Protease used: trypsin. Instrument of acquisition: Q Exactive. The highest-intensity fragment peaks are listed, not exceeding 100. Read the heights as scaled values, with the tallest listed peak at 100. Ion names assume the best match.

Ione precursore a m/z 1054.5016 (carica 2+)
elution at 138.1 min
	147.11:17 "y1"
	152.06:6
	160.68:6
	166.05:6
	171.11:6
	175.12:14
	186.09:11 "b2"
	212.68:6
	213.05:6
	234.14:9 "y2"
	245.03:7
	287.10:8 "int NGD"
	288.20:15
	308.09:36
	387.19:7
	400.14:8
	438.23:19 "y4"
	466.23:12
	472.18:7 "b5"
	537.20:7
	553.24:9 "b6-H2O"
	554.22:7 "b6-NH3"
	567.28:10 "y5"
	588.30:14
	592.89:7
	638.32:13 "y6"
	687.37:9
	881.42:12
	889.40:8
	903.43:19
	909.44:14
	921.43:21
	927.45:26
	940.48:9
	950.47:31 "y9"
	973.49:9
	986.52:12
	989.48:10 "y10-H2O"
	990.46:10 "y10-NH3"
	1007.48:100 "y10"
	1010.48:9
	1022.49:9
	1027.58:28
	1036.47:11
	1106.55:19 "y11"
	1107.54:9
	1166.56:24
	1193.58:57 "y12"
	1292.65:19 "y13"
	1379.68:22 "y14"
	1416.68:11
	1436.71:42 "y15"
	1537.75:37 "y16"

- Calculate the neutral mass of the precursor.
  2106.989 Da, found by subtracting 1.00728 from the m/z and multiplying the difference by 2.

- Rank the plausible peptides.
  {"NANGDVTGSVSVGPSQAEGFSK": "very strong, 99%"}

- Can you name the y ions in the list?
  y1, y2, y4, y5, y6, y9, y10, y11, y12, y13, y14, y15 and y16.

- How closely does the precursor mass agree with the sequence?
  The calculated m/z comes out at 1054.4982, for an error of +3.3 ppm.

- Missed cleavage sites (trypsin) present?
  None.

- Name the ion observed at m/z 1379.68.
  mz=1379.68; ion=y14; description=the last 14 residues (SVSVGPSQAEGFSK), charge 1+